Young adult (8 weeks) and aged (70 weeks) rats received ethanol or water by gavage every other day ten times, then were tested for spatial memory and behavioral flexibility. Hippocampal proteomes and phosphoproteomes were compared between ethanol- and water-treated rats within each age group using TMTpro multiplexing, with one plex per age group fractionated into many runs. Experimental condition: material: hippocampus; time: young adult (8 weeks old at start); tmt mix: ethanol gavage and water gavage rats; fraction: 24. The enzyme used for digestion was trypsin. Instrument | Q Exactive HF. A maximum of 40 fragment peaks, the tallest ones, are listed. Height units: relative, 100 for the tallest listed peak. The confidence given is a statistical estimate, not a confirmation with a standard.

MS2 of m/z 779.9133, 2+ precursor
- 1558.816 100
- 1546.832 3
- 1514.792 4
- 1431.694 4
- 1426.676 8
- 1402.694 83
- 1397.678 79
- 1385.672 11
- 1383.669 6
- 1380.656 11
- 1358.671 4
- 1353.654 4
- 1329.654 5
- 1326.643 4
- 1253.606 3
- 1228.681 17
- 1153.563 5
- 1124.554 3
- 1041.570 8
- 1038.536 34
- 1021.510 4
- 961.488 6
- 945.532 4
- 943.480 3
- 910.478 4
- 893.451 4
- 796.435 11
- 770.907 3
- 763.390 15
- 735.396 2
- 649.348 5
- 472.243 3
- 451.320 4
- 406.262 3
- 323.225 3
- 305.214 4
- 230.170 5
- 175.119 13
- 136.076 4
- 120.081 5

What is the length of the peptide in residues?
Its length is 10 residues.

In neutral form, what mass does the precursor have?
1557.812 Da, the result of (m/z minus 1.00728) times 2.

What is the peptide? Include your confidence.
(tmtpro)-TDQNPTYFLR
How sure: 0.99

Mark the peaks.
175.119: y_1
796.435: y_6
910.478: y_7
1038.536: y_8
1153.563: y_9
406.262: b_1
649.348: b_3
763.390: b_4
961.488: b_6
1124.554: b_7
893.451: y_7-NH3
1021.510: y_8-NH3
943.480: b_6-H2O
1253.606: b_8-H2O
735.396: a_4
770.907: p-H2O++
1558.816: p
120.081: immonium F
136.076: immonium Y
305.214: tag ion

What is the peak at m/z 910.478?
At m/z 910.478 the ion is y_7, which denotes the last 7 residues (NPTYFLR), charge 1+.

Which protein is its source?
5'-nucleotidase domain containing 3 (Nt5dc3, D3ZAI6), residues 480 to 489; number of other genes with the same peptide: 1.

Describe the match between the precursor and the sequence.
The mass error is +0.5 ppm, as the calculated m/z is 779.9129.